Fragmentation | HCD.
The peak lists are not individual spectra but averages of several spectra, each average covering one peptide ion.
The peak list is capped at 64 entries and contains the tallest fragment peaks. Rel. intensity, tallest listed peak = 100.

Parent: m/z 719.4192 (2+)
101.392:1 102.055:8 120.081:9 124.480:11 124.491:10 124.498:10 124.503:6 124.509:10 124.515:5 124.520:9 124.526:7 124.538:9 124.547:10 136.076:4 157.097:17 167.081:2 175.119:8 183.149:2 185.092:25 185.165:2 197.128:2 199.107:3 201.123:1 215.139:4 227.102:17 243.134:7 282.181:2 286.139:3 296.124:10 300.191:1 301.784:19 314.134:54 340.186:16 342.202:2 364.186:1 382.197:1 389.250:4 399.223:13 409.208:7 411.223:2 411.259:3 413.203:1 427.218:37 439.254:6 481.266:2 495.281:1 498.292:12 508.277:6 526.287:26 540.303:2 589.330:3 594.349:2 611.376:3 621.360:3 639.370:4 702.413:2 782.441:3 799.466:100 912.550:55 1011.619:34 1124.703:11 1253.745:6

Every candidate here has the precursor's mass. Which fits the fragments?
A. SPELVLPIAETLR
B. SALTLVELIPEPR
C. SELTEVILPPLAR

A, which is SPELVLPIAETLR. Matches (b and y ions) = 14 for A, 1 for B and 2 for C.

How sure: 0.99
Fragment matches:
* 102.055 = imm. E
* 157.097 = a2
* 167.081 = b2-H2O
* 175.119 = y1
* 185.092 = b2
* 197.128 = int(TL-H2O)
* 199.107 = int(PE-CO)
* 215.139 = int(TL)
* 227.102 = int(PE)
* 243.134 = int(EL)
* 282.181 = int(PIA)
* 286.139 = a3
* 296.124 = b3-H2O
* 314.134 = b3
* 340.186 = int(PEL)
* 342.202 = int(ELV)
* 389.250 = y3
* 399.223 = a4
* 409.208 = b4-H2O
* 411.223 = int(PIAE)
* 427.218 = b4
* 439.254 = int(PELV)
* 498.292 = a5
* 508.277 = b5-H2O
* 526.287 = b5
* 589.330 = y5
* 611.376 = a6
* 621.360 = b6-H2O
* 639.370 = b6
* 702.413 = y6
* 782.441 = y7-NH3
* 799.466 = y7
* 912.550 = y8
* 1011.619 = y9
* 1124.703 = y10
* 1253.745 = y11